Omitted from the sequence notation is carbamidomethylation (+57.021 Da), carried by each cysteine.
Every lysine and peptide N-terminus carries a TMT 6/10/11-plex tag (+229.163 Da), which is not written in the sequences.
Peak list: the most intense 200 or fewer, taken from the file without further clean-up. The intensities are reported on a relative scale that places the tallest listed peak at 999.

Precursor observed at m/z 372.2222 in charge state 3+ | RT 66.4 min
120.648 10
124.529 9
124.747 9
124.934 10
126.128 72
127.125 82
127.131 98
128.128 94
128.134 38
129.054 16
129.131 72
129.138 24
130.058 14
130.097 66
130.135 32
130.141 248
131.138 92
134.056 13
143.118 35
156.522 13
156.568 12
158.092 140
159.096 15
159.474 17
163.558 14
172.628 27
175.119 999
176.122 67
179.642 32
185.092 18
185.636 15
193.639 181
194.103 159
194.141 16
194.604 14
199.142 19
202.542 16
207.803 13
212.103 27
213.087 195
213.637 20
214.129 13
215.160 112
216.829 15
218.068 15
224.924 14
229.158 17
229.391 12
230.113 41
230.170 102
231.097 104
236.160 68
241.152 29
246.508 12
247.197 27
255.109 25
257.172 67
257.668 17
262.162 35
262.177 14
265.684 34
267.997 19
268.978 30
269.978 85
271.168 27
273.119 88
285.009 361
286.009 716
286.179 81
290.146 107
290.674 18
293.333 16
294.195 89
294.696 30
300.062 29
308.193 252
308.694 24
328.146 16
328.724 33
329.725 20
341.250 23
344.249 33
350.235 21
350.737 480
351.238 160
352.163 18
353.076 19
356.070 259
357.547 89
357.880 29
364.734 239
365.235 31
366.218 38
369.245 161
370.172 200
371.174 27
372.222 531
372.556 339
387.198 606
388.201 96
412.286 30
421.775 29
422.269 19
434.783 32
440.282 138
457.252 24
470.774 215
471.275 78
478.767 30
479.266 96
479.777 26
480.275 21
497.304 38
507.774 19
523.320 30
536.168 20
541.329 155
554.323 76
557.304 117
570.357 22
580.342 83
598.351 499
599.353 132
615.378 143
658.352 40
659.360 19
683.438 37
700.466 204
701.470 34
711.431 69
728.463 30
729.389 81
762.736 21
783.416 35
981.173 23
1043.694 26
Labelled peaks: {"175.119": "y1 +R", "290.146": "y2 +D", "387.198": "y3 +P", "194.103": "y3 2+", "557.304": "y5 +GI", "658.352": "y6 +T", "729.389": "y7 +A", "193.639": "b1 2+ +R", "229.158": "b2 2+ +A", "615.378": "b4 +TG", "308.193": "b4 2+", "728.463": "b5 +I", "364.734": "b5 2+", "470.774": "b7 2+ +PD", "158.092": "y1-NH3", "273.119": "y2-NH3", "370.172": "y3-NH3", "440.282": "b2-NH3", "541.329": "b3-NH3", "271.168": "b3-NH3 2+", "598.351": "b4-NH3", "711.431": "b5-NH3", "700.466": "a5", "366.218": "prec-H2O 3+", "372.222": "prec 3+", "185.092": "int(PD-CO)", "212.103": "int(ATG-H2O)", "213.087": "int(PD)", "230.113": "int(ATG)", "230.170": "intact tag", "126.128": "tag reporter", "127.125": "tag reporter", "127.131": "tag reporter", "128.128": "tag reporter", "128.134": "tag reporter", "129.131": "tag reporter", "129.138": "tag reporter", "130.135": "tag reporter", "130.141": "tag reporter", "131.138": "tag reporter", "159.096": "y1-NH3 isotope", "176.122": "y1 isotope", "194.141": "b1 2+ isotope", "194.604": "y3 2+ isotope", "308.694": "b4 2+ isotope", "365.235": "b5 2+ isotope", "371.174": "y3-NH3 isotope", "372.556": "prec 3+ isotope", "388.201": "y3 isotope", "471.275": "b7 2+ isotope", "599.353": "b4-NH3 isotope", "659.360": "y6 isotope", "701.470": "a5 isotope"}
Possible identities:
#1 RATGIPDR, 0.99
PTMs: only the fixed ones; Formula: C44[13C]4H84N15[15N]O14; Precursor mass error: -0.9 ppm; Cleavages seen: 7 of 7; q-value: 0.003; Precursor neutral mass: 1113.645 Da; Stretches of unproven order: none

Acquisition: The sample analysed here came from Homo sapiens. Experimental condition: material: lung tissue; clinical group: never-smoker lung adenocarcinoma without EGFR or ALK alteration; extract: tryptic peptides, high-pH reversed-phase fraction, global proteome; fraction: 2. Digestion of the proteins employed trypsin. Acquired on Q Exactive with HCD.